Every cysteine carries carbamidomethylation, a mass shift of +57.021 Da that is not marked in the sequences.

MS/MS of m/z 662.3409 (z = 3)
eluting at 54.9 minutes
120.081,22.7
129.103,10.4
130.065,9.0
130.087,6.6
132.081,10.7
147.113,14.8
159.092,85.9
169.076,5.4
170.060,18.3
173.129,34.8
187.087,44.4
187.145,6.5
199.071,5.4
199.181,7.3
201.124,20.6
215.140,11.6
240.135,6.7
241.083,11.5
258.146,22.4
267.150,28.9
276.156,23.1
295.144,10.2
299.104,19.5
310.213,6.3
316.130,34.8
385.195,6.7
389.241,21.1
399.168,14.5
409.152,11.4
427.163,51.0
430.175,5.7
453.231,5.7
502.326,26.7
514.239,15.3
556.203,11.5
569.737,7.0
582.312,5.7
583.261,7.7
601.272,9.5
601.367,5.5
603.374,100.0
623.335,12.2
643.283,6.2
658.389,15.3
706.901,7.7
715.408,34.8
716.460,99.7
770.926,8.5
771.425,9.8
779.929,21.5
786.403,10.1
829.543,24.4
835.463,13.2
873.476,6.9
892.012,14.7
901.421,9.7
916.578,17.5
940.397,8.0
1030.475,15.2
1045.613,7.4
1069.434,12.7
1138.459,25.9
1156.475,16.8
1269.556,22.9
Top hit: [Gln->pyro-Glu]-QEWENNRESLITLIEK
Chance of being right: 0.99
Formula: C87H137N23O30
Error: +5.4 ppm
Backbone bonds with an ion: 14 of 15
Protein's organism: Homo sapiens
Measured neutral mass: 1984.001 Da
Peaks accounted for:
603.374 y(5)
716.460 y(6)
159.092 W immonium
427.163 b(3)
316.130 EW internal
173.129 SL-28 internal
715.408 y(12)^2+
502.326 y(4)
1138.459 b(9)-18
829.543 y(7)
276.156 y(2)
1269.556 b(10)
258.146 y(2)-18
779.929 y(13)^2+
389.241 y(3)
201.124 SL internal
916.578 y(8)
1156.475 b(9)
658.389 y(11)^2+
514.239 ENNR internal
147.113 y(1)
399.168 a(3)
1069.434 b(8)
215.140 IT internal
556.203 b(4)
241.083 b(2)
409.152 b(3)-18
129.103 y(1)-18
771.425 y(13)-18^2+ iso1
770.926 y(13)-18^2+
940.397 b(7)
706.901 y(12)-17^2+
1045.613 y(9)
569.737 b(9)-18^2+
385.195 NNR internal
130.087 y(1)-17
187.145 IT-28 internal
582.312 y(14)^3+
430.175 WEN internal
601.367 y(10)^2+

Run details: The analysed material came from Homo sapiens. Proteins were digested with trypsin. Fragmentation was done with HCD.